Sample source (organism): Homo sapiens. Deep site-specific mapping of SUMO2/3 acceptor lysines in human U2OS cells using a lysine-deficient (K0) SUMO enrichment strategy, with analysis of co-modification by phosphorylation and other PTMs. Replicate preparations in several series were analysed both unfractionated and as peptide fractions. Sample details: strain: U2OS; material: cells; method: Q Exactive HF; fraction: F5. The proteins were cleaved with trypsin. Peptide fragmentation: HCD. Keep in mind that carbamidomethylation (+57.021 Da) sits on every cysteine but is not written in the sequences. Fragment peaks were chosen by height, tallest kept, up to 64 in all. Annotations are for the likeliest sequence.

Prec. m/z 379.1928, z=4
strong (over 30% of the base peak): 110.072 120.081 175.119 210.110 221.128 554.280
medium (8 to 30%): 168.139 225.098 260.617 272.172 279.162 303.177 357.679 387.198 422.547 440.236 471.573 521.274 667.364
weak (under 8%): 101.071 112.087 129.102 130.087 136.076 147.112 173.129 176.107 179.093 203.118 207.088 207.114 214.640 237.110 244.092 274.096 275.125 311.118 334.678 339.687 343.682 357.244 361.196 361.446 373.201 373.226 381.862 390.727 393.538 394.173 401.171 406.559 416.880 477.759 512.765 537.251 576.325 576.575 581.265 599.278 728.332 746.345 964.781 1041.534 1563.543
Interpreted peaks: 175.119: y1 | 303.177: y2 | 440.236: y3 | 554.280: y4 | 667.364: y5 | 390.727: y6++ | 477.759: y8++ | 1041.534: y9 | 521.274: y9++ | 393.538: y10+++ | 422.547: y11+++ | 471.573: y12+++ | 237.110: b4++ | 537.251: y4-NH3 | 512.765: y9-NH3++ | 221.128: a2 | 207.088: internal-SH-H2O | 225.098: internal-SH | 101.071: imm(Q) | 110.072: imm(H) | 112.087: imm(R-NH3) | 120.081: imm(F)
Best hit: TFSHSSSLINHQR
Match probability: 99%
PTMs: none; Elemental formula: C64H100N22O21; Theoretical neutral mass: 1512.7433 Da; Mass error: -0.8 ppm; Bonds covered: 11 of 12; Protein match: Zinc finger protein 287 (ZNF287, Q9HBT7); Residues: 488-500; Taxon: Homo sapiens